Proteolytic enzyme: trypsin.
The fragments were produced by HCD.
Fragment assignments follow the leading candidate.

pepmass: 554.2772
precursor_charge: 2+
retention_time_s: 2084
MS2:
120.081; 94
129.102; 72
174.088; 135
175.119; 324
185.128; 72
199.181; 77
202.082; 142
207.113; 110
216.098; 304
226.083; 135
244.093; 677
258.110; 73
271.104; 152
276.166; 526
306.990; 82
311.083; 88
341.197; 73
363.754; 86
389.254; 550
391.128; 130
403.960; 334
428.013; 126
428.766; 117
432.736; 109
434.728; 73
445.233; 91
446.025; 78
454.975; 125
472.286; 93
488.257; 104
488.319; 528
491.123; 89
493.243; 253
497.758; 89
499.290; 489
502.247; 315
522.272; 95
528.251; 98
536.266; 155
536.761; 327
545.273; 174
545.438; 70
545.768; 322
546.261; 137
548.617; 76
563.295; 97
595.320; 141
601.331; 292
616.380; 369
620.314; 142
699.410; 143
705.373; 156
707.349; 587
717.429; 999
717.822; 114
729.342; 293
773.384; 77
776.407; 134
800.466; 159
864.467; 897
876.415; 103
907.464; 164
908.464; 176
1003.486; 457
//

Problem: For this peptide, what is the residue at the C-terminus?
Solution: R, arginine.

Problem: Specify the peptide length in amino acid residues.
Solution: Residues: 9.

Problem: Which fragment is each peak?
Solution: {"717.429": "y6", "864.467": "y7", "244.093": "b2", "389.254": "y3", "488.319": "y4", "276.166": "y2", "616.380": "y5", "175.119": "y1", "545.768": "p-NH3^2", "216.098": "a2", "545.273": "p-H2O^2", "800.466": "y7-CH4SO", "699.410": "y6-H2O", "226.083": "b2-H2O", "391.128": "b3", "432.736": "y7^2", "488.257": "y8-H2O^2"}

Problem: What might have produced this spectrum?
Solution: NEM(ox)TQVITR
P(correct): 99%

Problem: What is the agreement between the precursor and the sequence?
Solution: Computed m/z 554.2768, giving +0.8 ppm error.

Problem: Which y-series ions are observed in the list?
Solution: y1, y2, y3, y4, y5, y6 and y7.